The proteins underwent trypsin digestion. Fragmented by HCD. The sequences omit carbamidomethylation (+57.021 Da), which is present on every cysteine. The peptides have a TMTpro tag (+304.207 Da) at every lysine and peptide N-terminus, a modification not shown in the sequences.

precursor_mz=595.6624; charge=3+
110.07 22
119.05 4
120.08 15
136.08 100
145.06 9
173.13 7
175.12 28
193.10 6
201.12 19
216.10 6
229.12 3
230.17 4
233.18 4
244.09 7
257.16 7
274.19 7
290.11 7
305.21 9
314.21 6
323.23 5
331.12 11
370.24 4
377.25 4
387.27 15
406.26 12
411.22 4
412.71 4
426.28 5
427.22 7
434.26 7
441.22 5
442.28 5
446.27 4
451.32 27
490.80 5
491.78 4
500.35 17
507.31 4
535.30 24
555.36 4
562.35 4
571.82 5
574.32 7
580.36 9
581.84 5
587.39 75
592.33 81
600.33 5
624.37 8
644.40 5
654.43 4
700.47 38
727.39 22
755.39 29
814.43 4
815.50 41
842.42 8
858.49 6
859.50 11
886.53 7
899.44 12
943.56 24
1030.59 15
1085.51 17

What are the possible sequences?
TEGYSGADISIIVR
Estimated confidence: 99%
Other contenders: -

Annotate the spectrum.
{"136.08": "Imm-Y", "145.06": "int. SG", "173.13": "int. IS-CO", "175.12": "y(1)", "201.12": "int. IS", "216.10": "int. SGA", "229.12": "int. DI", "244.09": "int. GAD", "257.16": "y(2)-NH3", "274.19": "y(2)", "305.21": "cleaved tag", "314.21": "int. ISI", "331.12": "int. SGAD", "370.24": "y(3)-NH3", "387.27": "y(3)", "406.26": "b(1)", "500.35": "y(4)", "507.31": "a(2)", "535.30": "b(2)", "574.32": "b(3)-H2O", "587.39": "y(5)", "592.33": "b(3)", "700.47": "y(6)", "727.39": "a(4)", "755.39": "b(4)", "814.43": "a(5)", "815.50": "y(7)", "842.42": "b(5)", "886.53": "y(8)", "899.44": "b(6)", "943.56": "y(9)", "1030.59": "y(10)", "1085.51": "b(8)"}

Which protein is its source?
Vacuolar protein sorting-associated protein 4A (VPS4A, Q9UN37), residues 326 to 339.

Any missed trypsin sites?
None.

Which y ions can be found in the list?
y1, y2, y3, y4, y5, y6, y7, y8, y9 and y10.